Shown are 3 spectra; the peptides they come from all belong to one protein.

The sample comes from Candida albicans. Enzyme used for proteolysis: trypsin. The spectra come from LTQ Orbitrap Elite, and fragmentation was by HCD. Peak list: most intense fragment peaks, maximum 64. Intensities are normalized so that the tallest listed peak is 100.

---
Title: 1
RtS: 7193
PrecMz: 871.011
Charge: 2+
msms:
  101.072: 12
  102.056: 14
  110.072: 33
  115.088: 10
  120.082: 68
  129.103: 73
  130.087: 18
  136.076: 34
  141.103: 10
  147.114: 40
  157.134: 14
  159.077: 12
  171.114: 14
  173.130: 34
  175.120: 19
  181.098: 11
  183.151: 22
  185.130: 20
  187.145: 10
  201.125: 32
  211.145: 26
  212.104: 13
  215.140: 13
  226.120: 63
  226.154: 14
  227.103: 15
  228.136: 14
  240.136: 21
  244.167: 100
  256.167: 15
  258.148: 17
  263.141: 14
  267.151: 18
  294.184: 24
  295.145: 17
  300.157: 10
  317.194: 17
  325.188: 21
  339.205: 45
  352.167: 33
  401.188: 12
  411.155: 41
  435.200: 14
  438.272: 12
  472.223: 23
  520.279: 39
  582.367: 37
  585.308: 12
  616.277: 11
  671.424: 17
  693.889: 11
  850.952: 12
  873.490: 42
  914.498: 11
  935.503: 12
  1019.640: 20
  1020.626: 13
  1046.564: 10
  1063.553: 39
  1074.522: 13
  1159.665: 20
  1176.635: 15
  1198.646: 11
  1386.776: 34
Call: FFGLEKPNLIPQIPK (0.99)
Fragment assignments:
ion	m/z
y2	244.167
y1-H2O	129.103
imm. F	120.082
internal-IPQ	339.205
y1	147.114
y5	582.367
b3	352.167
internal-PNL	325.188
b10	1159.665
y9	1019.640
y1-NH3	130.087
a2	267.151
b2	295.145
imm. E	102.056
internal-PNLI	438.272
imm. Q	101.072
b9	1046.564
internal-GLE	300.157

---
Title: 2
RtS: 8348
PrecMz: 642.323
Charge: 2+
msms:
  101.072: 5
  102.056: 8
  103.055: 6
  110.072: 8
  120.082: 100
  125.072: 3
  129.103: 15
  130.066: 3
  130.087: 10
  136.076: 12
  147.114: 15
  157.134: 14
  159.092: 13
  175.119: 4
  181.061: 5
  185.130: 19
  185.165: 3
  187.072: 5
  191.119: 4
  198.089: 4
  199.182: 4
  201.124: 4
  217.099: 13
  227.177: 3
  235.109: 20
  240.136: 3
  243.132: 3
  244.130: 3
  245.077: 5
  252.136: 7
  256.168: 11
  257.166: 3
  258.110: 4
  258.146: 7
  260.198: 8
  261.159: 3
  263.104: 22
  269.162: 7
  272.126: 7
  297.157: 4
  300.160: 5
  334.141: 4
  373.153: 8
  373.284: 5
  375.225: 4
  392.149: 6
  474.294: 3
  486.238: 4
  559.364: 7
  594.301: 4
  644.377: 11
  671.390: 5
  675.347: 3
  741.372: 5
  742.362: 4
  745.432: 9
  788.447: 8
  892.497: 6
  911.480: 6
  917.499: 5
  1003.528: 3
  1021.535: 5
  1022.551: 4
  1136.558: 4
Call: FDEFGEWLLK (0.99)
Fragment assignments:
ion	m/z
imm. F	120.082
b2	263.104
a2	235.109
y1-H2O	129.103
y1	147.114
imm. W	159.092
y1-NH3	130.087
y6	745.432
imm. E	102.056
y2	260.198
internal-GEW	373.153
y4	559.364
y7	892.497
b3	392.149
y3	373.284
internal-DE	245.077
y8	1021.535
internal-GE	187.072
internal-LL-CO	199.182
internal-EFG	334.141
y9	1136.558
internal-GEWL	486.238
internal-LL	227.177
y8-H2O	1003.528

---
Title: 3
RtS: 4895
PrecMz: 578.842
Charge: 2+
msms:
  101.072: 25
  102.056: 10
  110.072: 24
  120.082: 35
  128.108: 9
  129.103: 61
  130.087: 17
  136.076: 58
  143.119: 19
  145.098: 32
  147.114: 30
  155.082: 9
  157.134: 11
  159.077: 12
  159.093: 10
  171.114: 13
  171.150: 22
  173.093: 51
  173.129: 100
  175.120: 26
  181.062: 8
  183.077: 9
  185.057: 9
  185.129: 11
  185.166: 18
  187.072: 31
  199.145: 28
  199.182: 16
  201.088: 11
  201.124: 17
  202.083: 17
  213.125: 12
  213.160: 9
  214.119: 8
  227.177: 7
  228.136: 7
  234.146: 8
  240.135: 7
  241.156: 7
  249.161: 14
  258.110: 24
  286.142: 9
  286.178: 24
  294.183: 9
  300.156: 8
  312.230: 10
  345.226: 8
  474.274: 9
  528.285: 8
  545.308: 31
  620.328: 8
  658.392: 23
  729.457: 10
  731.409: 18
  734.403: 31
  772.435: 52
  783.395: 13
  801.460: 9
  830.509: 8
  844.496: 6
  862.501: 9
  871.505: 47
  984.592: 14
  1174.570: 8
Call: TAIVNLAEVAR (0.99)
Fragment assignments:
ion	m/z
y7	772.435
b2	173.093
y8	871.505
a2	145.098
y5	545.308
y1	175.120
b3	286.178
y6	658.392
y9	984.592
imm. E	102.056
y4	474.274
b2-H2O	155.082
y3	345.226
internal-AEV	300.156
y5-NH3	528.285

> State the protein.
Translation initiation factor eIF5 (TIF5, A0A1D8PNF5).

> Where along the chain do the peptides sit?
TAIVNLAEVAR (35-45), FDEFGEWLLK (261-270), FFGLEKPNLIPQIPK (345-359).

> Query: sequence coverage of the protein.
Of the 420 residues in the protein, the peptides cover 36, or 9%.